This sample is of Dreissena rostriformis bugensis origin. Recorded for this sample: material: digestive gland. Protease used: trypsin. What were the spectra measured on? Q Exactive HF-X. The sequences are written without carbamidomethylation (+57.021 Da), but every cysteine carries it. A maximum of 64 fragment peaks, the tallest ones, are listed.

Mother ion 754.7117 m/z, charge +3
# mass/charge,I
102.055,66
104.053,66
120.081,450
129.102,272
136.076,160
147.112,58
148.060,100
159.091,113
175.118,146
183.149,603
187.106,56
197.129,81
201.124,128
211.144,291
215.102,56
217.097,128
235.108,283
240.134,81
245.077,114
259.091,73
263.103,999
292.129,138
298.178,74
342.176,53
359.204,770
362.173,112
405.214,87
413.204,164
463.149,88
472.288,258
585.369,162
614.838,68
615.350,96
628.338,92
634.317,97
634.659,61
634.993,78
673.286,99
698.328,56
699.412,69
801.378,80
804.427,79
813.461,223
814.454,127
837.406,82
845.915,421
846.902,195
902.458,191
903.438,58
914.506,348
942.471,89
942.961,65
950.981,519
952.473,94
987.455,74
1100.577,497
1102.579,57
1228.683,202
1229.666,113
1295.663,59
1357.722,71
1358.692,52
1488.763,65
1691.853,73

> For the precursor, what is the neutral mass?
The value is 2261.113 Da, the product of (m/z − 1.00728) and 3.

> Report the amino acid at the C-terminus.
Residue: arginine (R).

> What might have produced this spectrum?
FDVPISDMEKWTNNLLPSR, probability 0.99

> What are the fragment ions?
175.118 is y1; 359.204 is y3; 472.288 is y4; 585.369 is y5; 699.412 is y6; 813.461 is y7; 914.506 is y8; 1100.577 is y9; 1228.683 is y10; 614.838 is y10^2; 1357.722 is y11; 1488.763 is y12; 845.915 is y14^2; 902.458 is y15^2; 950.981 is y16^2; 263.103 is b2; 362.173 is b3; 952.473 is b16^2; 342.176 is y3-17; 837.406 is y14-17^2; 942.471 is y16-17^2; 235.108 is a2; 183.149 is internal PI-28; 187.106 is internal DV-28; 197.129 is internal VP; 201.124 is internal IS; 211.144 is internal PI; 215.102 is internal DV; 298.178 is internal PIS; 413.204 is internal PISD; 463.149 is internal SDME; 673.286 is internal PISDME; 102.055 is imm E; 104.053 is imm M; 120.081 is imm F; 159.091 is imm W

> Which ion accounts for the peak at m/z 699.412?
m/z: 699.412 | Ion: y6 | Description: the last 6 residues (NLLPSR), charge 1+

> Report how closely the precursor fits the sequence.
Using the theoretical m/z of 754.7123, one obtains an error of -0.8 ppm.

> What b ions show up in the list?
b2, b3 and b16.

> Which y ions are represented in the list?
y1, y3, y4, y5, y6, y7, y8, y9, y10, y11, y12, y14, y15 and y16.